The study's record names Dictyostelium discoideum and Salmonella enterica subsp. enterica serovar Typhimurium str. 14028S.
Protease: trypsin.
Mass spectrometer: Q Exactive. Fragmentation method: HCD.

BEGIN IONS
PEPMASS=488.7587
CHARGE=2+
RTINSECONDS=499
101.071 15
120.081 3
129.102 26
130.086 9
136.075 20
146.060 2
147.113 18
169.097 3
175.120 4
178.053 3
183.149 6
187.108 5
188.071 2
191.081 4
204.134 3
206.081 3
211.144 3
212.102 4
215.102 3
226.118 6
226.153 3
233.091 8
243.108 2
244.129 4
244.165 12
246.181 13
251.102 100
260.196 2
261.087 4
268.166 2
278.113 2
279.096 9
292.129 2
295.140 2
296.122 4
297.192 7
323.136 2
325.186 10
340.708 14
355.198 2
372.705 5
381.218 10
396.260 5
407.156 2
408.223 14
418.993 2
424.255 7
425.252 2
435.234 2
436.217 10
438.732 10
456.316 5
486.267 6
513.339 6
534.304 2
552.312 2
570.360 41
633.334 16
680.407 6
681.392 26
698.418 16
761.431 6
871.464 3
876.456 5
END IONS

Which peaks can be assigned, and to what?
  147.113 y1
  246.181 y2
  456.316 y4
  513.339 y5
  570.360 y6
  698.418 y7
  279.096 b2
  407.156 b3
  129.102 y1-H2O
  130.086 y1-NH3
  681.392 y7-NH3
  261.087 b2-H2O
  251.102 a2
  183.149 int PI-CO
  211.144 int PI
  212.102 int GGP
  243.108 int QGG
  268.166 int GPI
  292.129 int YQ
  325.186 int GGPI
  101.071 imm(Q)
  136.075 imm(Y)

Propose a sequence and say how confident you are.
- DYQGGPIVK 0.99